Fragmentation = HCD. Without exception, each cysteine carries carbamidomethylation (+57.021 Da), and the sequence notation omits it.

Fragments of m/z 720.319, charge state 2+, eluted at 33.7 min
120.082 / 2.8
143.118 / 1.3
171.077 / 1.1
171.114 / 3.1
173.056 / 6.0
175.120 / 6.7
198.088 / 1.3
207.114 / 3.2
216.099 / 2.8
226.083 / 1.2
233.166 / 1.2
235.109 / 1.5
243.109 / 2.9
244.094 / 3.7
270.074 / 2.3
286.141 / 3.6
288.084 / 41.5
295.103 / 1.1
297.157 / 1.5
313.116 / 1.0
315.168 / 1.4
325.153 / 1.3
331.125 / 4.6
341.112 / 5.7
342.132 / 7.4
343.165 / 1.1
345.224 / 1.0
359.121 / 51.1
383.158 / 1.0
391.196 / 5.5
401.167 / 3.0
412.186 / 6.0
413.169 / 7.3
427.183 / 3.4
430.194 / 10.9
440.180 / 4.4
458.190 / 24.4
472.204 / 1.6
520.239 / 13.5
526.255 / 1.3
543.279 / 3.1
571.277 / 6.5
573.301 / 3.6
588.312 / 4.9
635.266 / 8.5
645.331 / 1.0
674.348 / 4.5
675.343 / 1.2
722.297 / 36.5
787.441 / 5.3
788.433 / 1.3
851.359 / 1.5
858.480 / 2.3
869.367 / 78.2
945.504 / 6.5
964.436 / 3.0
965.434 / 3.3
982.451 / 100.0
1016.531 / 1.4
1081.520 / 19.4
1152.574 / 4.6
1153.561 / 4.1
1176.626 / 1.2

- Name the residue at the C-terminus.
  That is arginine (R).

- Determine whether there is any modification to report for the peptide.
  No, none.

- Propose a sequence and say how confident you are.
  DGDAVLFSDESER
Conf.: 0.99
Runners-up: none in contention

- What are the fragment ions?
  y_8 982.451; y_7 869.367; b_4 359.121; b_3 288.084; y_6 722.297; b_5 458.190; y_9 1081.520; y_4 520.239; a_5 430.194; y_5 635.266; y_1 175.120; b_6 571.277; b_2 173.056; b_4-H2O 341.112; y_3 391.196; a_4 331.125; b_5-H2O 440.180; internal GDA 244.094; internal DAV 286.141; y_8-NH3 965.434; internal FS-CO 207.114; internal AV 171.114; a_6 543.279; y_8-H2O 964.436; Imm-F 120.082; b_3-H2O 270.074; y_7-H2O 851.359; internal FS 235.109; internal AV-CO 143.118; internal GDAV 343.165

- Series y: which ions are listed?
  y1, y3, y4, y5, y6, y7, y8 and y9.

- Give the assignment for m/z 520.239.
  Identity of m/z 520.239: y_4 - the last 4 residues (ESER), charge 1+.